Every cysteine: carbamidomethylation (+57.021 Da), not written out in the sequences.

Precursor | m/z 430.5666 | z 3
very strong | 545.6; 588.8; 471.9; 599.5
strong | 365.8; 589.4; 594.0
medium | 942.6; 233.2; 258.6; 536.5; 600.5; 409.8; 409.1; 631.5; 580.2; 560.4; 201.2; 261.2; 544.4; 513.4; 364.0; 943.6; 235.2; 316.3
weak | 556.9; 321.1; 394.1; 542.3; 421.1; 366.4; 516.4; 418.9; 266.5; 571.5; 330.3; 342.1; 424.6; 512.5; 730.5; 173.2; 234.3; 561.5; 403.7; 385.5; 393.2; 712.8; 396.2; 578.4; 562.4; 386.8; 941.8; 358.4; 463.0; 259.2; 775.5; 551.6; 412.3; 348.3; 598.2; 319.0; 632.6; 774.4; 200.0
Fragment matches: 173.2 a2 | 201.2 b2 | 258.6 y4++ | 316.3 y5++ | 348.3 b3 | 365.8 y6++ | 471.9 y8++ | 516.4 y4 | 536.5 y9-H2O++ | 545.6 y9++ | 560.4 b5 | 561.5 b5 M+1 | 580.2 y10-H2O++ | 588.8 y10++ | 631.5 y5 | 632.6 y5 M+1 | 730.5 y6 | 774.4 b7 | 942.6 y8 | 943.6 y8 M+1
Shortlist: {"ISM[Oxidation]PDVDLHIK[Label:13C(6)]": "50%", "ISM[Oxidation]PDVDLHLK[Label:13C(6)]": "50%"}
Mass alone cannot separate the I and L versions.
Precursor neutral mass: 1288.678 Da

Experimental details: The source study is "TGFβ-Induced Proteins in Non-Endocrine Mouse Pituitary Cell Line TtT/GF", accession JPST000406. Sample: Mus musculus. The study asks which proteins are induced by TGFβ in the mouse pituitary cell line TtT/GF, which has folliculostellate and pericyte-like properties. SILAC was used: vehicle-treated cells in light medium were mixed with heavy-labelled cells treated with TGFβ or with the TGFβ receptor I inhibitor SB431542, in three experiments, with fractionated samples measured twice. Recorded for this sample: strain: TtT/GF; material: cultured cells; silac mix: vehicle (light) and SB431542 TGFβ receptor I inhibitor (heavy); fraction: fraction 9. The digestion used trypsin. Instrument for these spectra: LTQ Orbitrap. Fragments were measured at unit resolution, so match them within 0.5 m/z.